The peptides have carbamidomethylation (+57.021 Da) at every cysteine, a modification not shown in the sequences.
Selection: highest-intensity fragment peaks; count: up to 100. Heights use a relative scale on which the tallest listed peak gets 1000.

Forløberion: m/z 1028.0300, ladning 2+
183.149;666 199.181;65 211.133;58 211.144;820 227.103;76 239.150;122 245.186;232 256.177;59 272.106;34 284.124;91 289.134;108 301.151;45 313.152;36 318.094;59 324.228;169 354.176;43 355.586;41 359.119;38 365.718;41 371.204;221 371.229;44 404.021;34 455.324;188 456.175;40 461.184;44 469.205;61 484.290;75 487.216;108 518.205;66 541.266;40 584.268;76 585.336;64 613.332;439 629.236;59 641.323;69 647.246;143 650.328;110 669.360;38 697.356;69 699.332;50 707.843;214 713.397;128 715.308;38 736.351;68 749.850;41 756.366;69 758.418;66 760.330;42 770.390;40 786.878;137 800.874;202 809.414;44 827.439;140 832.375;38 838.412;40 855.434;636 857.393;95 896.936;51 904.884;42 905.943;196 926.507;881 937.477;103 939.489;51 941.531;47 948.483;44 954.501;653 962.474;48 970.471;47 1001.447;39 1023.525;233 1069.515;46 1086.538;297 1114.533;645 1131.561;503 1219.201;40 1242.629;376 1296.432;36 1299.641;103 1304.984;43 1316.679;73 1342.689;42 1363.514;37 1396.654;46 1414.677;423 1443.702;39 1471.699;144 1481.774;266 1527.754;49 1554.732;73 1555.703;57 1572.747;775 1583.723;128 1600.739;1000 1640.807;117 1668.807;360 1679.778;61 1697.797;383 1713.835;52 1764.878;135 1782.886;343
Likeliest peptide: VRDIEQNVCKGDGEPIIL, probability 99%
Chemical formula: C87H147N25O30S; Mass error: -0.6 ppm; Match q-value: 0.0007; Protein: Malate dehydrogenase (CELE_VF13D12L.3, G5EDW8); Residues: 99-116; Species: Caenorhabditis elegans; Observed mass: 2054.045 Da; Order not shown by the fragments: V1-R2, Q6-N7
What each peak is:
mz,ion
183.149,int. PI-CO
211.144,int. PI
227.103,int. EP
239.150,b2-NH3
245.186,y2
256.177,b2
284.124,int. GEP
289.134,int. CK
301.151,int. KGD
324.228,int. PII
354.176,b3-NH3
359.119,int. GDGE
371.204,b3
455.324,y4
461.184,int. CKGD
484.290,b4
585.336,a5
613.332,b5
641.323,b11-H2O^2
650.328,b11^2
699.332,b12-NH3^2
707.843,b12^2
736.351,b13^2
800.874,b14^2
827.439,a7
838.412,b7-NH3
855.434,b7
896.936,b16-H2O^2
905.943,b16^2
926.507,a8
937.477,b8-NH3
941.531,y9
954.501,b8
1086.538,a9
1114.533,b9
1242.629,b10
1299.641,b11
1396.654,b12-H2O
1414.677,b12
1443.702,a13
1471.699,b13
1572.747,a14
1583.723,b14-NH3
1600.739,b14
1679.778,b15-H2O
1697.797,b15

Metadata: Sample organism: Caenorhabditis elegans. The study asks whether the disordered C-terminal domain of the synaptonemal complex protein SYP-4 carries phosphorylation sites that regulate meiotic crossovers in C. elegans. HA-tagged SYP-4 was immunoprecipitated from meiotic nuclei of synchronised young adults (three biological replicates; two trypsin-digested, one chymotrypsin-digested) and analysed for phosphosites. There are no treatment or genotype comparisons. Proteolysis was carried out with chymotrypsin.